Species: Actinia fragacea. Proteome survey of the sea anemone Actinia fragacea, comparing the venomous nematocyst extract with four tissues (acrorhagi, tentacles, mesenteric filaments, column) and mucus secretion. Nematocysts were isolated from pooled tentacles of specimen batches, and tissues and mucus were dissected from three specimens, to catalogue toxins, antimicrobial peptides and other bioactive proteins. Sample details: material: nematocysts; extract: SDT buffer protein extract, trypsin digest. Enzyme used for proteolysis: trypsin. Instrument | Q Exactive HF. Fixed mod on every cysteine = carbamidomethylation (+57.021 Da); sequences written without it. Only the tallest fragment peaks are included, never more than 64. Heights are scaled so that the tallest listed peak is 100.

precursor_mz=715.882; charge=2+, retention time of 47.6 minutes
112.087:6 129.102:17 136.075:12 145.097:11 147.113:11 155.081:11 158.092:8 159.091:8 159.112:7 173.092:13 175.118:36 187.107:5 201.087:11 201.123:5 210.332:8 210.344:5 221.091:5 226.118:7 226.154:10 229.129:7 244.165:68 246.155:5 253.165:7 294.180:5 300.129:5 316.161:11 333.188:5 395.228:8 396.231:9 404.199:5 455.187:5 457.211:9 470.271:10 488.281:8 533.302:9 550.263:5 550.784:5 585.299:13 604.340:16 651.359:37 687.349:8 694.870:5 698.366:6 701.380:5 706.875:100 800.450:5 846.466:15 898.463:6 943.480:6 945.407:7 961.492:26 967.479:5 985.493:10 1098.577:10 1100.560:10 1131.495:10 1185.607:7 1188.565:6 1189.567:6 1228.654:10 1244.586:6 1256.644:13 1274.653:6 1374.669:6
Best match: EALRDEIASLSAR (very strong, 99%)
Modified residues: none | Formula: C59H103N19O22 | Intensity explained: 56% | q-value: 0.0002
Assignments: precursor-H2O++ at 706.875 | y12++ at 651.359 | y1 at 175.118 | y9 at 961.492 | y6 at 604.340 | y8 at 846.466 | a2 at 173.092 | b5 at 585.299 | b12 at 1256.644 | b2 at 201.087 | y3-NH3 at 316.161 | b9 at 985.493 | a12 at 1228.654 | y10-NH3 at 1100.560 | b4 at 470.271 | b10 at 1098.577 | y5 at 533.302 | y1-NH3 at 158.092 | y2-NH3 at 229.129 | b11 at 1185.607 | immonium R-NH3 at 112.087 | b8 at 898.463 | y9-H2O at 943.480 | internal-SL at 201.123 | y3 at 333.188 | b9-H2O at 967.479 | y2 at 246.155 | y10-NH3++ at 550.784